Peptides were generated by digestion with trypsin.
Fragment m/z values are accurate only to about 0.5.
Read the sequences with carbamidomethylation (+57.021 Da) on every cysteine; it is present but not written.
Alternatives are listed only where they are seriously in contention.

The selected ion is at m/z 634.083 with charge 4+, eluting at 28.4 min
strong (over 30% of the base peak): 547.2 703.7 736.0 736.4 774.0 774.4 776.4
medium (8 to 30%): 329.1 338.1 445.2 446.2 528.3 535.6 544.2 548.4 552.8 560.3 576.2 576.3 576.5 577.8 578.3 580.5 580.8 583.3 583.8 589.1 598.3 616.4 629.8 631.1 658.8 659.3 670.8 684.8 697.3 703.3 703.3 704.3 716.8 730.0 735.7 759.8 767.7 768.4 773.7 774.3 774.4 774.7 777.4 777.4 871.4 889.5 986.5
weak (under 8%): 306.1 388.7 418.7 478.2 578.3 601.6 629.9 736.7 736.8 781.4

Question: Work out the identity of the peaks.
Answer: 329.1 is b3, 388.7 is y7²⁺, 547.2 is y5, 629.8 is precursor-H2O⁴⁺, 684.8 is b12²⁺, 703.7 is y18³⁺, 736.0 is y19³⁺, 774.0 is y20³⁺, 774.4 is b7-H2O, 776.4 is y7, 777.4 is y7 M+1, 871.4 is y15²⁺ or y8-H2O, 889.5 is y8

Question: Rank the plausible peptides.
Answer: TINPHTKFDSQVYILTKEEGGR 99%